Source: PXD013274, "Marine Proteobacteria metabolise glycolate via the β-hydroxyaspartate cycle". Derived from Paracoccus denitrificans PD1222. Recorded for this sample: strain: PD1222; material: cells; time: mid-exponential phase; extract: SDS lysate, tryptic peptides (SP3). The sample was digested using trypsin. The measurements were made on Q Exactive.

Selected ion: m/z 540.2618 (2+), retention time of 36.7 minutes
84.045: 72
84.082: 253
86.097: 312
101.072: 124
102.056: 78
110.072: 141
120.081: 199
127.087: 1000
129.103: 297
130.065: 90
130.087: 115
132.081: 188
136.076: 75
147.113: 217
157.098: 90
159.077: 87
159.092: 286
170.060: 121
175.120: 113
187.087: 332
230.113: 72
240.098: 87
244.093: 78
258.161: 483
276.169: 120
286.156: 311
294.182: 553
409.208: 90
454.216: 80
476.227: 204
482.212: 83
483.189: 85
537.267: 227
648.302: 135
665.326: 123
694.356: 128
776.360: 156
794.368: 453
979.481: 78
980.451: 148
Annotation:
y1 +K 147.11
y2 +F 294.18
y3 +D 409.21
y5 +GA 537.27
y6 +Q 665.33
y7 +E 794.37
y8 +W 980.45
b2 +VW 286.16
y1-18 129.10
y1-17 130.09
y2-18 276.17
y6-17 648.30
y7-18 776.36
y8-17^2 482.21
a2 258.16
internal-GAD 244.09
Imm-E-18 84.05
Imm-K-17 84.08
Imm-Q 101.07
Imm-E 102.06
Imm-F 120.08
Imm-W 159.09
Best hit: VWEQGADFK
Posterior probability: 99%
Molecular formula: C50H70N12O15 | Theoretical neutral mass: 1078.5084 Da | Precursor error: +0.6 ppm | Share of listed intensity explained: 58% | Cleavages seen: 7 of 8 | From protein: Adenylosuccinate lyase (Pden_4463, A1BAI3) | Species: Paracoccus denitrificans